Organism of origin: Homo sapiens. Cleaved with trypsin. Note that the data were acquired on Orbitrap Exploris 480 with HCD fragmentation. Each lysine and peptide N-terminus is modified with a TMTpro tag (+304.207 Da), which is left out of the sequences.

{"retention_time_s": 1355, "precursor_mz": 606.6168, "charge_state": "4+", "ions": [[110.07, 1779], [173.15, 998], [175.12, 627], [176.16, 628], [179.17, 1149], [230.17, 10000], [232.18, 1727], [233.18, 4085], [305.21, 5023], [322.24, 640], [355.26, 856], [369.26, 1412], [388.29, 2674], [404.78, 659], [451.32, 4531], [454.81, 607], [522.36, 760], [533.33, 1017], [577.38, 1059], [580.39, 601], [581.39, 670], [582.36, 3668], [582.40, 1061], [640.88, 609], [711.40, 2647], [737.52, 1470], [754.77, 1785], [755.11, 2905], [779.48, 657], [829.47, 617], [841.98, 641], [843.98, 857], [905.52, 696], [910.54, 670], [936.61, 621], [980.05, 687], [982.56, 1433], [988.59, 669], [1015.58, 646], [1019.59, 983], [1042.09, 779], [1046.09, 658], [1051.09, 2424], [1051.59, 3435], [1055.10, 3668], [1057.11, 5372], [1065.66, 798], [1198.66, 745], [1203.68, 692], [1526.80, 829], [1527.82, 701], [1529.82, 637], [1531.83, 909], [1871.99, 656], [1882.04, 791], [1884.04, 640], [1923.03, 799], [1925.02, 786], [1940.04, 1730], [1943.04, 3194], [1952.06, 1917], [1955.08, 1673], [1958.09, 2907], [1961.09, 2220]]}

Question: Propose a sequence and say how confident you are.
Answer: KAQESQKEMK
Posterior probability: 0.99
Runners-up: none

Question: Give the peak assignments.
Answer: {"tag ion": 305.21, "b1++": 369.26, "b2++": 404.78, "y1": 451.32, "b4++": 533.33, "y2": 582.36, "b6++": 640.88, "y3": 711.40, "b1": 737.52, "b3": 936.61, "b4": 1065.66}

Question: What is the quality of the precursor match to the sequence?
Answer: Calculation gives m/z 606.6163, hence an error of +0.9 ppm.